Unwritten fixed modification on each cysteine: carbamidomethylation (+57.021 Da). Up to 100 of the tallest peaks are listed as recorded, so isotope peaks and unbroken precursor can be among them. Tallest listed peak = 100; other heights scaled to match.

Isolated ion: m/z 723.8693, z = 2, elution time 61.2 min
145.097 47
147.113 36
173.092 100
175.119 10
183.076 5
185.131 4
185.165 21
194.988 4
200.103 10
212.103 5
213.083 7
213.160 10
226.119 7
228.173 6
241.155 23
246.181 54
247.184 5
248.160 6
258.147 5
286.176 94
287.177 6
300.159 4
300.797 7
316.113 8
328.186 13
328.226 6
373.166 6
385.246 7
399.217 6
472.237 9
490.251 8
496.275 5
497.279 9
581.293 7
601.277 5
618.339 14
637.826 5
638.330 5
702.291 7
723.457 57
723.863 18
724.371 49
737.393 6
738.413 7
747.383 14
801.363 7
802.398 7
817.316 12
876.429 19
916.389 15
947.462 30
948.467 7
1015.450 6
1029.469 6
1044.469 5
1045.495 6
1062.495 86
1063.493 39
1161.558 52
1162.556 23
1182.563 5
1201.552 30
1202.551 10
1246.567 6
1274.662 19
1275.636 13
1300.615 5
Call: TALVDAEEKEDVK (99%)
Modifications: none
Elemental formula: C61H103N15O25
Calculated monoisotopic mass: 1445.7250 Da
Mass error: -0.6 ppm
Share of listed intensity explained: 69%
Bond coverage: 10 of 12
From protein: ATP synthase peripheral stalk subunit d, mitochondrial (Atp5pd, P31399)
Cleavage: one end was not made by the enzyme
Fragment annotation:
147.113 y1
246.181 y2
490.251 y4
618.339 y5
747.383 y6
876.429 y7
947.462 y8
1062.495 y9
1161.558 y10
581.293 y10^2+
1274.662 y11
637.826 y11^2+
173.092 b2
286.176 b3
385.246 b4
1201.552 b11
601.277 b11^2+
1300.615 b12
472.237 y4-18
1044.469 y9-18
145.097 a2
185.165 internal LV-28
213.160 internal LV
258.147 internal EK
316.113 internal DAE
328.186 internal LVD
247.184 y2 isotope
287.177 b3 isotope
638.330 y11^2+ isotope
948.467 y8 isotope
1063.493 y9 isotope
1162.556 y10 isotope
1202.551 b11 isotope

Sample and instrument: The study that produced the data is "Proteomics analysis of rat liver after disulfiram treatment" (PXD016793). The sample is from Rattus norvegicus. Experimental condition: strain: Sprague-Dawley; material: liver; treatment: none (standard diet alone); dose: 0 mg/kg body weight; medium: standard diet; time: 12 weeks. Peptides were generated by digestion with trypsin. Fragmentation by HCD; spectra measured on Q Exactive.